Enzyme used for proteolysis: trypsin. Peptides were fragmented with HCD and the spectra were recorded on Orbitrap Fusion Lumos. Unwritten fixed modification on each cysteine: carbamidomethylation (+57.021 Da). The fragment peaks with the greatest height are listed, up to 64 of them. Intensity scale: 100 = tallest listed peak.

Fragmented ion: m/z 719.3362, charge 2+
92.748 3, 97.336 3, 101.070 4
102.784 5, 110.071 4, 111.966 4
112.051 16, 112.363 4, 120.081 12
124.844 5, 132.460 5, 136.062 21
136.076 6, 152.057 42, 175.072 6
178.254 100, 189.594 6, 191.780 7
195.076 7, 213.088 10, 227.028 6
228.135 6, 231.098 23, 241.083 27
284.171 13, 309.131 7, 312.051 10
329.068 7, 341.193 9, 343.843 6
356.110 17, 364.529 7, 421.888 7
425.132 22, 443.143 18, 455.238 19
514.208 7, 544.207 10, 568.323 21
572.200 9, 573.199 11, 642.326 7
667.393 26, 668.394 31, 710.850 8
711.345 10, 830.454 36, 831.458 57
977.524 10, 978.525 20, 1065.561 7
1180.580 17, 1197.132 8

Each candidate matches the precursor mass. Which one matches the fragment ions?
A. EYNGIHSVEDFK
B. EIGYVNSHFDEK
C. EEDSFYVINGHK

Option C. Matched fragment ions of the b and y series: 0 for A, 0 for B and 7 for C.

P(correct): 99%
Assignments: 830.454 y7; 241.083 b2-H2O; 667.393 y6; 231.098 a2; 568.323 y5; 455.238 y4; 443.143 b4-H2O; 356.110 b3-H2O; 284.171 y2; 120.081 F immonium; 977.524 y8; 341.193 y3; 309.131 internal NGH; 136.076 Y immonium; 110.071 H immonium